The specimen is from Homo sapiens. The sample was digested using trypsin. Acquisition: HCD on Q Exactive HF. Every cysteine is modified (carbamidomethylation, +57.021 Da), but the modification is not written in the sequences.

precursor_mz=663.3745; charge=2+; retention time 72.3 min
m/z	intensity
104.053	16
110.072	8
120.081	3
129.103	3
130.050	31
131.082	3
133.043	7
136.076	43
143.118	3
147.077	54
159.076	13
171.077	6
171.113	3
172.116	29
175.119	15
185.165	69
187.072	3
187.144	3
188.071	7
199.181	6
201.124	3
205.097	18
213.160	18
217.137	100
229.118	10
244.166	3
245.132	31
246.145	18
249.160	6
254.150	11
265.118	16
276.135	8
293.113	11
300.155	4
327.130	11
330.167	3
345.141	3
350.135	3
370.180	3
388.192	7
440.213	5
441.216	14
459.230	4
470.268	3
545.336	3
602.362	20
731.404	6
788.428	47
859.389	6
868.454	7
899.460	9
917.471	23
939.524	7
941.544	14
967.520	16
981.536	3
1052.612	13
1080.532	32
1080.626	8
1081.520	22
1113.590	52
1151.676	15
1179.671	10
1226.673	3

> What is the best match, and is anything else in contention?
VLGDSERPLLVQ
Certainty: 99%
Alternatives: none

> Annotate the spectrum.
185.17: a_2
147.08: y_1
1113.59: y_10
130.05: y_1-NH3
246.15: y_2
213.16: b_2
967.52: b_9
1151.68: a_11
941.54: y_8
229.12: y_2-NH3
1179.67: b_11
939.52: a_9
1226.67: y_11

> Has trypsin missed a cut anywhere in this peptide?
The peptide contains none.

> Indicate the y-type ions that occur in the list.
y1, y2, y8, y10 and y11.

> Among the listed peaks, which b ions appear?
b2, b9 and b11.